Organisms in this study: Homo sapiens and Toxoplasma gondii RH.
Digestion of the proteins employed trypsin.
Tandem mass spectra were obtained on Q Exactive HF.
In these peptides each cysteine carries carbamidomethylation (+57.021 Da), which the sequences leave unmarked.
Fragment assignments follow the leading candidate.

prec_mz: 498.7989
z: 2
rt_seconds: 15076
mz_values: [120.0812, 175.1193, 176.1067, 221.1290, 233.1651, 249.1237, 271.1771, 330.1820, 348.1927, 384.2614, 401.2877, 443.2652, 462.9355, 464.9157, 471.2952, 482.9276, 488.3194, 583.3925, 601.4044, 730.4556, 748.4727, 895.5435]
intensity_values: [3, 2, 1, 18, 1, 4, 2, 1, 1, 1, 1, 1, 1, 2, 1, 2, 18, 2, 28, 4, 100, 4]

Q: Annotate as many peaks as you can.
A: 748.4727 [y(6)], 601.4044 [y(5)], 488.3194 [y(4)], 221.1290 [a(2)], 895.5435 [y(7)], 249.1237 [b(2)], 730.4556 [y(6)-H2O], 120.0812 [Imm-F], 175.1193 [y(1)], 271.1771 [y(2)-NH3], 583.3925 [y(5)-H2O], 471.2952 [y(4)-NH3], 348.1927 [internal FLS], 330.1820 [internal FLS-H2O], 384.2614 [y(3)-NH3], 401.2877 [y(3)]

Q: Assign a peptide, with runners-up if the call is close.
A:
  TFFLSLLR | firm

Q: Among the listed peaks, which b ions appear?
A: b2.